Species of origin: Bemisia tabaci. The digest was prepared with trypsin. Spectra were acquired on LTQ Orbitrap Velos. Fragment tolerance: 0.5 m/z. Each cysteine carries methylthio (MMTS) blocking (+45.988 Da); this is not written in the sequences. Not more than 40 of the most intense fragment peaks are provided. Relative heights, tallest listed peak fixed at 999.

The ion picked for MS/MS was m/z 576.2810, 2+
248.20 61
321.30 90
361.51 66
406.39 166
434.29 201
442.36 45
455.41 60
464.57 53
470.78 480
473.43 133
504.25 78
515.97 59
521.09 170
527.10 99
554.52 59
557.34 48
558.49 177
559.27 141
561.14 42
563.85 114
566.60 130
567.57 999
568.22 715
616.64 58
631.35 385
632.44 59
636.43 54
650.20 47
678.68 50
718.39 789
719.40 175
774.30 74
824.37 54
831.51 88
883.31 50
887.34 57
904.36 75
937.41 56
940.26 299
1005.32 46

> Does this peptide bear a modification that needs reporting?
No reportable modification.

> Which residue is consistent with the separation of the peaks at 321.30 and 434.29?
The residue matching the gap of 112.99 is leucine or isoleucine (L/I), residue mass 113.08.

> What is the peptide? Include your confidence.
{"GCNLSGNVITK": "99%"}

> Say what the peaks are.
567.57  p-H2O++
718.39  y7
568.22  p-NH3++
631.35  y6
434.29  b4
719.40  y7 isotope
521.09  b5
473.43  y9++
321.30  b3
831.51  y8
504.25  b5-NH3
904.36  b9
774.30  b8-NH3
248.20  y2
632.44  y6 isotope
887.34  b9-NH3
557.34  y5-NH3
1005.32  b10
442.36  y4-H2O
561.14  b6-NH3

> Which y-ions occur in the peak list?
y2, y6, y7, y8 and y9.

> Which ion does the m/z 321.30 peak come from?
m/z 321.30 corresponds to b3, i.e. the first 3 residues (GCN), charge 1+.